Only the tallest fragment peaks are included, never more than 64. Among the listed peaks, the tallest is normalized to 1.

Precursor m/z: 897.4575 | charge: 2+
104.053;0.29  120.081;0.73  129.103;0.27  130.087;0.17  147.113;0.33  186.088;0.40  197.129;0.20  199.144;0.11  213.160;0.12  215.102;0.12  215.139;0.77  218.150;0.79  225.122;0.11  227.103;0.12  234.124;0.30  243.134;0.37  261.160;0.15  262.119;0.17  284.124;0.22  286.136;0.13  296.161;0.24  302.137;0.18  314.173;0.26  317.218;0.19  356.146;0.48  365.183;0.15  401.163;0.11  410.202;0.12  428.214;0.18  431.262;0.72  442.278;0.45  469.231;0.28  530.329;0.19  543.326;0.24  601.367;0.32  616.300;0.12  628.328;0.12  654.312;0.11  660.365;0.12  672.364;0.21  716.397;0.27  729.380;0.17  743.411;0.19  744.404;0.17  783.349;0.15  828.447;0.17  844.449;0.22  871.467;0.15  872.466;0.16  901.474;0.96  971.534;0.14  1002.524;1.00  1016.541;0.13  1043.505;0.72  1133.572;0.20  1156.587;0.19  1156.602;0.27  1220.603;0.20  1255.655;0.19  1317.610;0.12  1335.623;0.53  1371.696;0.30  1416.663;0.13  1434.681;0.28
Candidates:
1) FLVVDSMTGQDAVNVAK (99%)
PTMs: none
Elemental formula: C78H128N20O26S
Calculated mass: 1792.9029 Da
Precursor mass error: -1.4 ppm
Organism: Bacillus subtilis
Specificity: one end was not made by the enzyme
Order taken from the database: F1-L2
Assignments:
104.053;0.29[Imm-M]  120.081;0.73[Imm-F]  129.103;0.27[y1-H2O+]  130.087;0.17[y1-NH3+]  147.113;0.33[y1+]  186.088;0.40[GQ internal]  197.129;0.20[n/a]  199.144;0.11[VV internal]  213.160;0.12[LV internal]  215.102;0.12[VD internal]  215.139;0.77[n/a]  218.150;0.79[y2+]  225.122;0.11[n/a]  227.103;0.12[n/a]  234.124;0.30[n/a]  243.134;0.37[n/a]  261.160;0.15[b2+]  262.119;0.17[n/a]  284.124;0.22[VDS-H2O internal]  286.136;0.13[n/a]  296.161;0.24[n/a]  302.137;0.18[VDS internal]  314.173;0.26[VVD internal]  317.218;0.19[y3+]  356.146;0.48[n/a]  365.183;0.15[n/a]  401.163;0.11[n/a]  410.202;0.12[n/a]  428.214;0.18[n/a]  431.262;0.72[y4+]  442.278;0.45[n/a]  469.231;0.28[n/a]  530.329;0.19[y5+]  543.326;0.24[n/a]  601.367;0.32[y6+]  616.300;0.12[n/a]  628.328;0.12[n/a]  654.312;0.11[n/a]  660.365;0.12[n/a]  672.364;0.21[n/a]  716.397;0.27[y7+]  729.380;0.17[n/a]  743.411;0.19[n/a]  744.404;0.17[n/a]  783.349;0.15[n/a]  828.447;0.17[n/a]  844.449;0.22[y8+]  871.467;0.15[n/a]  872.466;0.16[n/a]  901.474;0.96[y9+]  971.534;0.14[n/a]  1002.524;1.00[y10+]  1016.541;0.13[n/a]  1043.505;0.72[n/a]  1133.572;0.20[y11+]  1156.587;0.19[n/a]  1156.602;0.27[n/a]  1220.603;0.20[y12+]  1255.655;0.19[n/a]  1317.610;0.12[y13-H2O+]  1335.623;0.53[y13+]  1371.696;0.30[n/a]  1416.663;0.13[n/a]  1434.681;0.28[y14+]

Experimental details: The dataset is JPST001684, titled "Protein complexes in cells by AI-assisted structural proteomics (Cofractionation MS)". Species: Bacillus subtilis subsp. subtilis str. 168. Protease used: trypsin. What were the spectra measured on? Q Exactive.